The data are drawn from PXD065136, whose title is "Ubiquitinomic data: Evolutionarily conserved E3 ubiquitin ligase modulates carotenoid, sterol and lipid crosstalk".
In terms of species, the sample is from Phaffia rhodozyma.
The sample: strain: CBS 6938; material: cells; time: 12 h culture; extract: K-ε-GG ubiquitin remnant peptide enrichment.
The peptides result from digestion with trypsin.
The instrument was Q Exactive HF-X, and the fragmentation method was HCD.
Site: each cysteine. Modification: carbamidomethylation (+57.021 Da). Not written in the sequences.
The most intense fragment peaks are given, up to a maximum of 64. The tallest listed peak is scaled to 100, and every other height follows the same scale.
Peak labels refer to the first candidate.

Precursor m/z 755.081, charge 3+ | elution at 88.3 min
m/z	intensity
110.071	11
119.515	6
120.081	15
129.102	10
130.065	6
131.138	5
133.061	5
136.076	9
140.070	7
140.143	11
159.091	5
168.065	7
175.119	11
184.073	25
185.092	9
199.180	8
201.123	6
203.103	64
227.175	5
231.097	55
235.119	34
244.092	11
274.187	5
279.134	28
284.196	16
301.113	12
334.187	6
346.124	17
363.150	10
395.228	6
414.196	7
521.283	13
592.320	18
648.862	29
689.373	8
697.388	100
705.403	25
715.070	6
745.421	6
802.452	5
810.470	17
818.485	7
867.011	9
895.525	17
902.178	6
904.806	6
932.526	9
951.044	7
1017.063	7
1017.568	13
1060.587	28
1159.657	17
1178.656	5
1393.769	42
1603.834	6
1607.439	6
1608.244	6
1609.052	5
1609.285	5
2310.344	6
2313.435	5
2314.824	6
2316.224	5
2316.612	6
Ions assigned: 175.119 [y1 +R], 521.283 [y4 +FAQ], 592.320 [y5 +A], 705.403 [y6 +L], 818.485 [y7 +I], 932.526 [y8 +N], 1060.587 [y9 +Q], 1159.657 [y10 +V], 648.862 [y11²⁺ +H], 1393.769 [y12 +P], 697.388 [y12²⁺], 810.470 [y14²⁺ +LL], 867.011 [y15²⁺ +L], 895.525 [y16²⁺ +G], 1017.063 [y18²⁺ +DQ], 231.097 [b2 +TE], 346.124 [b3 +D], 745.421 [y13-NH3²⁺], 951.044 [y17-NH3²⁺], 203.103 [a2], 199.180 [int. LL-CO], 227.175 [int. LL], 235.119 [int. PH], 244.092 [int. DQ], 284.196 [int. GLL], 301.113 [int. DQG], 334.187 [int. PHV], 414.196 [int. DQGL], 689.373 [int. PHVQNI], 110.071 [immonium H], 120.081 [immonium F], 1017.568 [y18²⁺ iso1]
First choice: TEDQGLLLPHVQNILAFAQR (high)
Modifications: none
Chemical formula: C101H163N29O30
Intensity explained: 72%
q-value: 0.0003
From protein: Importin-95 (A0A0F7SRJ2)
Organism: Phaffia rhodozyma